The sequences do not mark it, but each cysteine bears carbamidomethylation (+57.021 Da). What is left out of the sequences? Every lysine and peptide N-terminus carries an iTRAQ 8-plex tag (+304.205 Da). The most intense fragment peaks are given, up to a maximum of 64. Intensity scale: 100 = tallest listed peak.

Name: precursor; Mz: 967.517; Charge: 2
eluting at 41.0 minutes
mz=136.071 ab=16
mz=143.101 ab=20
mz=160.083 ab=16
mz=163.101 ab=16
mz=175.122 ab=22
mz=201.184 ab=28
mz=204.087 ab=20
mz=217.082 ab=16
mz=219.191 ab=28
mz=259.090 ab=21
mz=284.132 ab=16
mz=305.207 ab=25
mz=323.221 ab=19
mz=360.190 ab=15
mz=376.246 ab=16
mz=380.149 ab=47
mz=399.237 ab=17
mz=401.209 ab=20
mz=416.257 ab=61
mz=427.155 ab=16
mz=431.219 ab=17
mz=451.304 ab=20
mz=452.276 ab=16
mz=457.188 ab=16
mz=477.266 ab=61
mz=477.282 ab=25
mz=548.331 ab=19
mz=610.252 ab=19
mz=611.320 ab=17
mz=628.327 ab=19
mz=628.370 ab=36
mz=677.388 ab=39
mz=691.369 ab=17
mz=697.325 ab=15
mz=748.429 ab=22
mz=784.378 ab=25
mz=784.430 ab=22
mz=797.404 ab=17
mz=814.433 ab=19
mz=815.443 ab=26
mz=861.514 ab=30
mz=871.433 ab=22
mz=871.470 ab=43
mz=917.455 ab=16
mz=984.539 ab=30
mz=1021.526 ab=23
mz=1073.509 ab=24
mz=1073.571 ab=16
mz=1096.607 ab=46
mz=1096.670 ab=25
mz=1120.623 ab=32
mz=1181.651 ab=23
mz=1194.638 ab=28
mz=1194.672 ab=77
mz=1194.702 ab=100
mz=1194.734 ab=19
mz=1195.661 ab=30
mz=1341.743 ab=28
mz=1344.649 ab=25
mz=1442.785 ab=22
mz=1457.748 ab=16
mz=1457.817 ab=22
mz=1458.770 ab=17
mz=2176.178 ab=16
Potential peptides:
  GDLSALCVWPDQIR	high
Mods: only the fixed ones
Chemical formula: C78[13C]7H136N23[15N]O25S
Calculated monoisotopic mass: 1933.0034 Da
Matched intensity: 26%
Bond coverage: 9 of 13
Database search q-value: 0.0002
Measured neutral mass: 1933.019 Da
Residues whose order the peaks leave open: G1-D2, W9-D11, Q12-I13
Peak annotations: y1 at 175.122, y3 at 416.257, y6 at 814.433, y8 at 1073.509, y11 at 1344.649, y12 at 1457.748, b2 at 477.266, b4 at 677.388, b5 at 748.429, b6 at 861.514, b7 at 1021.526, b8 at 1120.623, y3-NH3 at 399.237, y5-NH3 at 611.320, y6-NH3 at 797.404

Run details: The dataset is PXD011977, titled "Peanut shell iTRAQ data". The sample originates from Arachis hypogaea. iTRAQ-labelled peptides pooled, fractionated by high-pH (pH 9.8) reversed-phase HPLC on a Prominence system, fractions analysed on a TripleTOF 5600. Recorded for this sample: run type: fraction series; material: shell; extract: high-pH reversed-phase peptide fraction; itraq channels: mixed treatment conditions. Cleavage enzyme: trypsin. MS used: TripleTOF 5600.